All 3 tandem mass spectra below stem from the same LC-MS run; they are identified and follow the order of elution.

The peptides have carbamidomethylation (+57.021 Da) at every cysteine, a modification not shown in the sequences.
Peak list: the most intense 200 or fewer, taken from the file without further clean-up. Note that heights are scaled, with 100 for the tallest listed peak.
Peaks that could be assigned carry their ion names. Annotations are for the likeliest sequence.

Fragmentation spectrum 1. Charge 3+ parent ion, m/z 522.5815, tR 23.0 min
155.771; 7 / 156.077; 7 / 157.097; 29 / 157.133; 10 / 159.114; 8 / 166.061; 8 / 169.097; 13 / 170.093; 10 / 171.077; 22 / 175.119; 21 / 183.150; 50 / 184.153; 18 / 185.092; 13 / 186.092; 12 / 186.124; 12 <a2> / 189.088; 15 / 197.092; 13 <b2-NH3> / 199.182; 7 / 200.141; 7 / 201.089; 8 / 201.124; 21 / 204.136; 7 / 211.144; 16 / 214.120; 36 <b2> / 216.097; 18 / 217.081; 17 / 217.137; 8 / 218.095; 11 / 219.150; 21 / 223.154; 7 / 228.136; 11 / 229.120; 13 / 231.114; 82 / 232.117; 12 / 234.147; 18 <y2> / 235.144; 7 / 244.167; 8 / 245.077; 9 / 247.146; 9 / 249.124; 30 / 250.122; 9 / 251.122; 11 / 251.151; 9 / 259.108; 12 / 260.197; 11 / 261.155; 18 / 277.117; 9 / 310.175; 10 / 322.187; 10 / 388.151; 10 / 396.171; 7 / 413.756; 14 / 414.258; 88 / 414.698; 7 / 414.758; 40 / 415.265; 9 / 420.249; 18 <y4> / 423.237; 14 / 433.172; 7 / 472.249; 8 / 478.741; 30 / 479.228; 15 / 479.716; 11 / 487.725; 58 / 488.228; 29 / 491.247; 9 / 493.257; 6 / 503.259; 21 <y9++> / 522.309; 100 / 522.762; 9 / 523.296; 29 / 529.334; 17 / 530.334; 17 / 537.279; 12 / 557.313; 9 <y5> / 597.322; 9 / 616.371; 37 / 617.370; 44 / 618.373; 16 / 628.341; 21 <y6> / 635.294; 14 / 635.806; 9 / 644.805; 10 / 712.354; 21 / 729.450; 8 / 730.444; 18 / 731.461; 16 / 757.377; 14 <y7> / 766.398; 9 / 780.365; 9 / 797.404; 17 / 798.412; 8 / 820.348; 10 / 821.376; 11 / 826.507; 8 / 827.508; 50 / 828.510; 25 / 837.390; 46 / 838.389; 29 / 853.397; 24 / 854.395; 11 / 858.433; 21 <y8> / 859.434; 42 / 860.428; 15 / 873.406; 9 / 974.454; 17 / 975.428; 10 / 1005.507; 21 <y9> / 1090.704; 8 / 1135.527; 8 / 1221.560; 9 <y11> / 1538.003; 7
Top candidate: VNMSEFTEAHSVSK
Reliability: 90%
Probably co-isolated: SGAPISPVSVK, charge 2, m/z 521.30; its peaks: 216.097 is b3; 529.334 is y5; 616.371 is y6; 826.507 is y8

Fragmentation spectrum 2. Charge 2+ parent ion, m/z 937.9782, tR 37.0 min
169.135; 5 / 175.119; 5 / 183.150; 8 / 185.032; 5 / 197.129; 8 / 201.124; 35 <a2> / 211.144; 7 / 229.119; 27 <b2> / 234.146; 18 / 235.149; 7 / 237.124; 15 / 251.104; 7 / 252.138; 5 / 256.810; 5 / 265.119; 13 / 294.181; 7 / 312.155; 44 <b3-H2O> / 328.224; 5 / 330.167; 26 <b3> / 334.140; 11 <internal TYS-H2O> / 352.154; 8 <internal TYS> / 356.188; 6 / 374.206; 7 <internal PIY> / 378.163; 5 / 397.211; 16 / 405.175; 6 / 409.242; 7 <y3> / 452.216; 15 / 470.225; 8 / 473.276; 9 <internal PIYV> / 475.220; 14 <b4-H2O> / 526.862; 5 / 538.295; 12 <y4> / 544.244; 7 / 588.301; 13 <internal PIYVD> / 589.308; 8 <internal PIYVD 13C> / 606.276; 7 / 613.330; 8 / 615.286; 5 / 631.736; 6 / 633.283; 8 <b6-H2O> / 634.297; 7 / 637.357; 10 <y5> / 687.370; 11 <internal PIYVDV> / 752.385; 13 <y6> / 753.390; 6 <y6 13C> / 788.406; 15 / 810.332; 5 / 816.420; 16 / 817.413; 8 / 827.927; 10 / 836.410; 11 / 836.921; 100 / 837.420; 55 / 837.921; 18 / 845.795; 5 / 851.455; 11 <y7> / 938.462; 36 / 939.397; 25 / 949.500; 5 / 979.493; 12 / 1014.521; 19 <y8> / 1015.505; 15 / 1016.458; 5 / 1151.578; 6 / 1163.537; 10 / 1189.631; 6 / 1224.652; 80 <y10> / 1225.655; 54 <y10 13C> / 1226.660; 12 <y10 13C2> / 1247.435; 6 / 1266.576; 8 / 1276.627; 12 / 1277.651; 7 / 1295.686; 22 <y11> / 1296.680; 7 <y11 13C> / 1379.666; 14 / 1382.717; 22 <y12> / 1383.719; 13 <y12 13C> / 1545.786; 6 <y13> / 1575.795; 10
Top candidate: DLTYSAPIYVDVEYVK
Reliability: 99%

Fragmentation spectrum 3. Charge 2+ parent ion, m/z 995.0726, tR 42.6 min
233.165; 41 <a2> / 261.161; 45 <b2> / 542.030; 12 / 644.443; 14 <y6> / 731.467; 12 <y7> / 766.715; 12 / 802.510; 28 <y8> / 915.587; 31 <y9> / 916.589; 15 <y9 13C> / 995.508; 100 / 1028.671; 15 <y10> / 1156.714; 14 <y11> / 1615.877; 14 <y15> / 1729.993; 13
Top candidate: FILSEENQIIASGLILTK
Reliability: 90%

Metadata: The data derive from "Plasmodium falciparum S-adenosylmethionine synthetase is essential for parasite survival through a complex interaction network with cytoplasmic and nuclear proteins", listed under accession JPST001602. Conditions of this sample: organism: Plasmodium falciparum; strain: NF54; extract: streptavidin pull-down of biotinylated proteins; method: nanoLC-MS/MS Orbitrap Exploris 480 DDA positive mode. The peptides result from digestion with trypsin. Note that fragmentation was by HCD.